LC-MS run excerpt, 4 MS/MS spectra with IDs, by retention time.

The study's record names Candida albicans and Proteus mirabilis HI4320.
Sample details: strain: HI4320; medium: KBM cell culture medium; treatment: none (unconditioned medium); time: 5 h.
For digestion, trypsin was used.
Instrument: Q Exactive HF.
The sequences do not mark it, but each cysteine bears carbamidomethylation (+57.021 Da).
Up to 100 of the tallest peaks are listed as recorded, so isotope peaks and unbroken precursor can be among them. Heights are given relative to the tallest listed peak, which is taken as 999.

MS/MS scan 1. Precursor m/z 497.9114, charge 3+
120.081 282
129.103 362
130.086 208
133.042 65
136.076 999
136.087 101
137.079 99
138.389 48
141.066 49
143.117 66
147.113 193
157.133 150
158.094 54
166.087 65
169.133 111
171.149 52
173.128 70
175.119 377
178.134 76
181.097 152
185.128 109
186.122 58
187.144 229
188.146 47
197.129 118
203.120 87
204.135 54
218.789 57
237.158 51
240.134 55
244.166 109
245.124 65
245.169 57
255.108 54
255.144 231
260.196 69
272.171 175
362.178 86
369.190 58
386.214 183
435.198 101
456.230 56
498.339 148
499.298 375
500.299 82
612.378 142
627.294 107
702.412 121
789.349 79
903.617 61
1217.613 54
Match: YDRPMGCLLNPR
Assignment confidence: 0.90
Could also be: none
Bond coverage: 5 of 11
Precursor neutral mass: 1490.712 Da
Residues the ladder does not order: Y1-R3, P4-C7
Matched peaks:
- 133.042: imm C(cam)
- 136.076: imm Y
- 137.079: imm Y M+1
- 158.094: y1-NH3
- 175.119: y1
- 255.144: y2-NH3
- 272.171: y2
- 369.190: y3-NH3
- 386.214: y3
- 435.198: b3
- 612.378: y5

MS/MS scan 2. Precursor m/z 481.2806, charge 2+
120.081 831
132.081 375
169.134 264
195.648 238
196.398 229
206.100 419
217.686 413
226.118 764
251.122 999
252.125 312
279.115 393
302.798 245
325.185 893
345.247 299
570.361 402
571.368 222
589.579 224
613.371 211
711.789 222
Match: MFLPQVVK
Assignment confidence: 0.90
Could also be: none
Bond coverage: 3 of 7
Precursor neutral mass: 960.547 Da
Residues the ladder does not order: M1-F2, P4-Q5, V6-K8
Matched peaks:
- 120.081: imm F
- 251.122: a2
- 252.125: a2 M+1
- 279.115: b2
- 325.185: int. PQV
- 345.247: y3
- 570.361: y5
- 571.368: y5 M+1

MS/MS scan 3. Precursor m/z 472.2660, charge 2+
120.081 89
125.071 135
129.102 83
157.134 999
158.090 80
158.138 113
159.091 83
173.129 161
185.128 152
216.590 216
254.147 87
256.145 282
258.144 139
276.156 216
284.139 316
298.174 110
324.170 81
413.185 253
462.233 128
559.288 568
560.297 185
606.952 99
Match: AISLPWEK
Assignment confidence: 0.99
Could also be: none
Bond coverage: 4 of 7
Precursor neutral mass: 942.517 Da
Residues the ladder does not order: A1-I2, S3-L4, E7-K8
Matched peaks:
- 129.102: y1-H2O
- 157.134: a2
- 158.138: a2 M+1
- 159.091: imm W
- 185.128: b2
- 254.147: b3-H2O
- 256.145: int. PW-CO
- 258.144: y2-H2O
- 276.156: y2
- 284.139: int. PW
- 298.174: int. SLP
- 413.185: int. PWE
- 462.233: y3
- 559.288: y4

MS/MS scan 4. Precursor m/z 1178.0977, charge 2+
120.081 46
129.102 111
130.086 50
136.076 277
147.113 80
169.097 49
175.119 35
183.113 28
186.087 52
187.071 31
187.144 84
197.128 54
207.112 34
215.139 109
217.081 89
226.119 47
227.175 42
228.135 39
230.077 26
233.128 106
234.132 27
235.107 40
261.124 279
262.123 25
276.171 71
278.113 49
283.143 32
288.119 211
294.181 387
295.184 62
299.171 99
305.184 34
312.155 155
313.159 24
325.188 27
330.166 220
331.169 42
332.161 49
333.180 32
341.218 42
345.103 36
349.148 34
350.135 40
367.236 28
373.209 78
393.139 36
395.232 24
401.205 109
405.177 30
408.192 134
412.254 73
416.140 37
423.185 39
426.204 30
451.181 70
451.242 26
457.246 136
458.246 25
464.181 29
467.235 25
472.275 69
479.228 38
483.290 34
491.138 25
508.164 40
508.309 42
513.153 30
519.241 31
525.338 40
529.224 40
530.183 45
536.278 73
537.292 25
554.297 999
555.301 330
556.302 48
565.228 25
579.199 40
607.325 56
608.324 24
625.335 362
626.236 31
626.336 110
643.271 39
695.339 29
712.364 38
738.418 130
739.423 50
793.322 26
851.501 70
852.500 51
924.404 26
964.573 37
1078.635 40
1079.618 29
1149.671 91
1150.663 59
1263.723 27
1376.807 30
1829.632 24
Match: ITDAYNDDANIANLLLAPYFK
Assignment confidence: 0.99
Could also be: none
Bond coverage: 14 of 20
Precursor neutral mass: 2354.181 Da
Residues the ladder does not order: I1-T2, Y5-A9, N10-I11
Matched peaks:
- 120.081: imm F
- 129.102: y1-H2O
- 130.086: y1-NH3
- 136.076: imm Y
- 147.113: y1
- 169.097: int. AP
- 186.087: int. AN
- 187.071: int. DA
- 187.144: a2
- 197.128: b2-H2O
- 207.112: int. AY-CO
- 215.139: b2
- 217.081: int. TD
- 227.175: int. LL
- 228.135: int. NI
- 230.077: int. ND
- 233.128: int. PY-CO
- 234.132: int. PY-CO M+1
- 235.107: int. AY
- 261.124: int. PY
- 276.171: y2-H2O
- 278.113: int. YN
- 288.119: int. TDA
- 294.181: y2
- 295.184: y2 M+1
- 299.171: int. ANI
- 312.155: b3-H2O
- 313.159: b3-H2O M+1
- 330.166: b3
- 331.169: b3 M+1
- 332.161: int. APY
- 341.218: int. NLL
- 345.103: int. NDD
- 350.135: int. DAY
- 373.209: a4
- 393.139: int. YND
- 401.205: b4
- 408.192: int. PYF
- 412.254: int. IANL
- 416.140: int. NDDA
- 451.181: int. TDAY
- 457.246: y3
- 458.246: y3 M+1
- 464.181: int. DAYN
- 479.228: int. APYF
- 508.164: int. YNDD
- 554.297: y4
- 555.301: y4 M+1
- 556.302: y4 M+2
- 625.335: y5
- 626.336: y5 M+1
- 738.418: y6
- 739.423: y6 M+1
- 851.501: y7
- 852.500: y7 M+1
- 964.573: y8
- 1078.635: y9
- 1149.671: y10
- 1376.807: y12